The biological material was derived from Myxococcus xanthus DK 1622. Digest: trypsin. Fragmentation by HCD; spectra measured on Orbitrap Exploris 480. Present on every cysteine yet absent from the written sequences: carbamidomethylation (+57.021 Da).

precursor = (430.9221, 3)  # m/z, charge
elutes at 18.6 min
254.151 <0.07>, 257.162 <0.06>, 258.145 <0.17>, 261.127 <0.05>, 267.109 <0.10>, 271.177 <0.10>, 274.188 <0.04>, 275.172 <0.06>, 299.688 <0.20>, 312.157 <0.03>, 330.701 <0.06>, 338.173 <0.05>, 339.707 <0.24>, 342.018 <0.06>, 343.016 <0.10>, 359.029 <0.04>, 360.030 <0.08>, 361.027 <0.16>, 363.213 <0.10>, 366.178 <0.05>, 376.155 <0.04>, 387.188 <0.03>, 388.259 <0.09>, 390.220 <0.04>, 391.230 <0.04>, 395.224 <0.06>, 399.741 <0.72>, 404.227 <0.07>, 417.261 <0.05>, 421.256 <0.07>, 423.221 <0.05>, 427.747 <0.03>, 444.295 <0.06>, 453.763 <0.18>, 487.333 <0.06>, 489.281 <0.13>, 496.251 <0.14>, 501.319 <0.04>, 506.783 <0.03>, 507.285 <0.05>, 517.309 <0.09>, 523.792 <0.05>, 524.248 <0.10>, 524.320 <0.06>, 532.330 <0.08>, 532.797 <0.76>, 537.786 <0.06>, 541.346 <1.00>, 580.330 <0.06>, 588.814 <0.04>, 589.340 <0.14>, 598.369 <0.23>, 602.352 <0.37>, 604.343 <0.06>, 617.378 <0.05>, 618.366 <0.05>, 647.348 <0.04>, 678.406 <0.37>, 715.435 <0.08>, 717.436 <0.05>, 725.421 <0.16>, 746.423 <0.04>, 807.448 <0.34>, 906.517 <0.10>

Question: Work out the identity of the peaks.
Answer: y2 (274.19); y4 (444.30); y5 (541.35); y5++ (271.18); y6 (678.41); y6++ (339.71); y7 (807.45); y7++ (404.23); y8 (906.52); y8++ (453.76); y9++ (489.28); y10++ (532.80); y11++ (589.34); y2-NH3 (257.16); y5-NH3 (524.32); y7-H2O++ (395.22); y10-H2O++ (523.79); y11-H2O++ (580.33); internal SAV (258.15); internal EH (267.11); internal VEH (366.18); internal SAVE (387.19)

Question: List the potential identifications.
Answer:
* LLSAVEHPAVVR [high]
Probably co-isolated: M(+15.99)IDVLQK (2+, m/z 431.74): b2 (261.13); y2 (275.17); b3 (376.16); y3 (388.26); y5 (602.35); y6 (715.44)